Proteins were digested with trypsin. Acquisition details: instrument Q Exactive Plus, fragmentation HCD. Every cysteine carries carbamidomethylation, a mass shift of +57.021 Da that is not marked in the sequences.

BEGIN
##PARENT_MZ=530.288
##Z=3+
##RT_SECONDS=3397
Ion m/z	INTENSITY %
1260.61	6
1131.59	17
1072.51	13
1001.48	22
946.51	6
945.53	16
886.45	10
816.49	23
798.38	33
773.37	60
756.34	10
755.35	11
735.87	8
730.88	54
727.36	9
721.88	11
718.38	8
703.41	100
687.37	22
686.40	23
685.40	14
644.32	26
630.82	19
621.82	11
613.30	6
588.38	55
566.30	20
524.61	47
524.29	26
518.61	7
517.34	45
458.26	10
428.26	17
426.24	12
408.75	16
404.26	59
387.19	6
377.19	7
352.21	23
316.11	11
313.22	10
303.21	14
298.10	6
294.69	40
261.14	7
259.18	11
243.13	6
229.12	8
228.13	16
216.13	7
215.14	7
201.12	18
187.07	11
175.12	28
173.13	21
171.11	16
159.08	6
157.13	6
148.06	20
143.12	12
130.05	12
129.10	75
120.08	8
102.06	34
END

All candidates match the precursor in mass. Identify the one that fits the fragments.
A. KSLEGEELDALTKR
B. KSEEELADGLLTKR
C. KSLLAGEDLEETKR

A, which is KSLEGEELDALTKR.

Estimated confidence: very strong, 99%
Fragment ions:
- 175.12: y_1
- 303.21: y_2
- 404.26: y_3
- 517.34: y_4
- 259.18: y_4 2+
- 588.38: y_5
- 294.69: y_5 2+
- 703.41: y_6
- 352.21: y_6 2+
- 816.49: y_7
- 408.75: y_7 2+
- 945.53: y_8
- 1131.59: y_10
- 566.30: y_10 2+
- 630.82: y_11 2+
- 687.37: y_12 2+
- 730.88: y_13 2+
- 216.13: b_2
- 458.26: b_4
- 644.32: b_6
- 773.37: b_7
- 387.19: b_7 2+
- 886.45: b_8
- 1001.48: b_9
- 1072.51: b_10
- 685.40: y_6-H2O
- 621.82: y_11-H2O 2+
- 721.88: y_13-H2O 2+
- 755.35: b_7-H2O
- 756.34: b_7-NH3
- 524.29: parent-H2O 3+
- 524.61: parent-NH3 3+
- 159.08: internal EG-CO
- 173.13: internal SL-CO
- 187.07: internal EG
- 201.12: internal SL
- 215.14: internal LT
- 229.12: internal LD
- 243.13: internal LE
- 298.10: internal EGE-H2O
- 316.11: internal EGE
- 102.06: imm. E